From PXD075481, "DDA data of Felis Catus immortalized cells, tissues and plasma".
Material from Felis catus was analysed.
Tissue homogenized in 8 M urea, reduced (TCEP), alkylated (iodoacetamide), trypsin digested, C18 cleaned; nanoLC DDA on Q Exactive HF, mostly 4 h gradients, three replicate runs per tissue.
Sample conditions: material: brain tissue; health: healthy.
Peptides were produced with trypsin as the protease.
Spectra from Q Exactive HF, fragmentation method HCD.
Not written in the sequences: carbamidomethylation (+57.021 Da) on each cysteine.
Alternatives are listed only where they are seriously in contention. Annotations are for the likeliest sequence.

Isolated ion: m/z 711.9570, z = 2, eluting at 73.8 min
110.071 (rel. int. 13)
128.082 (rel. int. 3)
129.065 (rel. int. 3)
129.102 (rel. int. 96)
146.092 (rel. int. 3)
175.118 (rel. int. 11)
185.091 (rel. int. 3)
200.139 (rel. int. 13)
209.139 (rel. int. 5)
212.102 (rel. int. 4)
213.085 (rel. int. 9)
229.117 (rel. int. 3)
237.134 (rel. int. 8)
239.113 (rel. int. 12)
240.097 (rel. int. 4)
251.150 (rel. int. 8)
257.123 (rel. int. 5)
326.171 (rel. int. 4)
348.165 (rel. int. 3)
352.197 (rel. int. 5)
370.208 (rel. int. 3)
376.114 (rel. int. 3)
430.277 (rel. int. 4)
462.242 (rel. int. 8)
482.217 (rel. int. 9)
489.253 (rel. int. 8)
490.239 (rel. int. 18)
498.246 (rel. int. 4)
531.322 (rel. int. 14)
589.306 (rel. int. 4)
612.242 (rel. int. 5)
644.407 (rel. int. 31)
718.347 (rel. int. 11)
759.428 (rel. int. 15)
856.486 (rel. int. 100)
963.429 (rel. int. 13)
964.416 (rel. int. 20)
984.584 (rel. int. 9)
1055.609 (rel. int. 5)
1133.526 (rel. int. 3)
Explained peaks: {"y1": 175.118, "y5": 531.322, "y6": 644.407}
Plausible peptides:
* KVILDLPLVIGSR (90%)
Elemental formula: C66H119N17O17
Mass error: +1.7 ppm
Bond coverage: 3 of 12
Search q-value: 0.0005
Protein: Thioredoxin-interacting protein (TXNIP, A0ABI8A7T7)
Residues the ladder does not order: K1-P7, V9-S12
Likely interfering peptide: QQIHVEMDVAKPDLTAALR, charge 3, m/z 712.38; its peaks: b2 257.123, b3 370.208, y4 430.277, y8 856.486, y9 984.584